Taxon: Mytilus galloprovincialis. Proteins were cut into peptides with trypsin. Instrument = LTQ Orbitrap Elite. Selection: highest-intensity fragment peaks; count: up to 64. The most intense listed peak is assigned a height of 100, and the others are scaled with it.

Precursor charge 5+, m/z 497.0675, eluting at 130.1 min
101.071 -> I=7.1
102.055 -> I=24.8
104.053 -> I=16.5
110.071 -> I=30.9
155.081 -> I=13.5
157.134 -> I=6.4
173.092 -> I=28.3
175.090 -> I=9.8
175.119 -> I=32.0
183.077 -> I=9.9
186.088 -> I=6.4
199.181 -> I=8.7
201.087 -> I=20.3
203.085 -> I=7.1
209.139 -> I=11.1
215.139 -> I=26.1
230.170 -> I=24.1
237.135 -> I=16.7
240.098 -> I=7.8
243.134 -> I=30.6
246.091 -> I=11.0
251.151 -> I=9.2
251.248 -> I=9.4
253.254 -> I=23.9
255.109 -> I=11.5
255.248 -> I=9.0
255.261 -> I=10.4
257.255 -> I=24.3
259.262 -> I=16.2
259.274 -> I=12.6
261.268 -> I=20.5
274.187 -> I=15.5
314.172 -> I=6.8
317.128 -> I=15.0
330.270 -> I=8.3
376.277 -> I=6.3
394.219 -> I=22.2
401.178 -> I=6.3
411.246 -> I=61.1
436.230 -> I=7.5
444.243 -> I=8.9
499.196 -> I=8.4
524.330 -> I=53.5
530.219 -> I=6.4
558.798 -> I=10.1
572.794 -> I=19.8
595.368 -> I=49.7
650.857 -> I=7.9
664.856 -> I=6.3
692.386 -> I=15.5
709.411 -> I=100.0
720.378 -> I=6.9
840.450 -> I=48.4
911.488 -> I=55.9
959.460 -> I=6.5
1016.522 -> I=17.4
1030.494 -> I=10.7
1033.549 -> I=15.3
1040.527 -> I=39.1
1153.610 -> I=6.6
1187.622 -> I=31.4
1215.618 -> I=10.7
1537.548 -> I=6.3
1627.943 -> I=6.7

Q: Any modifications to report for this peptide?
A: Yes. On the peptide: a TMT 6/10/11-plex tag on K5.

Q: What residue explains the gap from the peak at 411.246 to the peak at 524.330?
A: Gap: 113.084 | Match: leucine or isoleucine (L/I) | Residue mass: 113.084

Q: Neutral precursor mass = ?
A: From (m/z − 1.00728) × 5 we get 2480.301 Da.

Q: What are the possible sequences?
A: DREEK[+229.1629]EQALIEAMNAIHVR
Estimated probability: 99%

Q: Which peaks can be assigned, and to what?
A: 175.119 [y1] | 274.187 [y2] | 411.246 [y3] | 524.330 [y4] | 595.368 [y5] | 709.411 [y6] | 840.450 [y7] | 911.488 [y8] | 1040.527 [y9] | 1153.610 [y10] | 401.178 [b3] | 530.219 [b4] | 444.243 [b5(2+)] | 1016.522 [b6] | 572.794 [b7(2+)] | 1215.618 [b8] | 664.856 [b9(2+)] | 394.219 [y3-17] | 692.386 [y6-17] | 255.109 [b2-17] | 1187.622 [a8] | 173.092 [int(EA-28)] | 175.090 [int(AM-28)] | 183.077 [int(EA-18)] | 186.088 [int(NA)] | 201.087 [int(EA)] | 203.085 [int(AM)] | 209.139 [int(HV-28)] | 215.139 [int(IE-28)] | 237.135 [int(HV)] | 243.134 [int(IE)] | 246.091 [int(MN)] | 251.151 [int(IH)] | 314.172 [int(IEA)] | 317.128 [int(AMN)] | 436.230 [int(NAIH)] | 101.071 [immonium Q] | 102.055 [immonium E] | 104.053 [immonium M] | 110.071 [immonium H] | 230.170 [intact tag]